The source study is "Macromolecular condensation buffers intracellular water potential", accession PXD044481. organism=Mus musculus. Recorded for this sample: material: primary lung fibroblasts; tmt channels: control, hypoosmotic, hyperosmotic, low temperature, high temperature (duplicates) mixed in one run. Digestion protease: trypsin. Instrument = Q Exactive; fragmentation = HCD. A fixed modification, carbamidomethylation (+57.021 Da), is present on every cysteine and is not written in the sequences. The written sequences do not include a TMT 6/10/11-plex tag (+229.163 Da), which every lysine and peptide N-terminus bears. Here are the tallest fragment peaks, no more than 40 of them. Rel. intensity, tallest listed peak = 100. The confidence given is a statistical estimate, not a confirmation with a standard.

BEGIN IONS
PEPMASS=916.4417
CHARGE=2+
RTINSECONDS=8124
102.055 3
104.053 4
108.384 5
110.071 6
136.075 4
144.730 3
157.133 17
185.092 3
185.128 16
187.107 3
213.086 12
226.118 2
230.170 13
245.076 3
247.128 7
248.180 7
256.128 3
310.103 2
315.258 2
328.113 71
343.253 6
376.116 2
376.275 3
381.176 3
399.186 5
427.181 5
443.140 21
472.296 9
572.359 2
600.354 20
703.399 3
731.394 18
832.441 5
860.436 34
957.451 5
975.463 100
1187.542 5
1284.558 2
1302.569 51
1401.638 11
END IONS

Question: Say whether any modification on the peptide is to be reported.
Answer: No, none.

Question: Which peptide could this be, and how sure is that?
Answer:
1) LEQMEDPDDVIALD (0.99)

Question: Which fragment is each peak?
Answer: 975.463 (b(6)+) | 328.113 (DPD internal) | 1302.569 (b(9)+) | 860.436 (b(5)+) | 443.140 (DPDD internal) | 600.354 (b(3)+) | 731.394 (b(4)+) | 157.133 (IA-CO internal) | 185.128 (IA internal) | 230.170 (whole tag) | 213.086 (DP internal) | 1401.638 (b(10)+) | 472.296 (b(2)+) | 247.128 (y(2)+) | 343.253 (b(1)+) | 957.451 (b(6)-H2O+) | 427.181 (PDDV internal) | 1187.542 (b(8)+) | 832.441 (a(5)+) | 104.053 (imm M) | 185.092 (DP-CO internal) | 102.055 (imm E) | 245.076 (ED internal) | 703.399 (a(4)+) | 1284.558 (b(9)-H2O+) | 376.116 (MED internal) | 572.359 (a(3)+) | 315.258 (a(1)+)

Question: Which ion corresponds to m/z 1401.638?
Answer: Ion b(10)+ is the peak at m/z 1401.638: the first 10 residues (LEQMEDPDDV), charge 1+.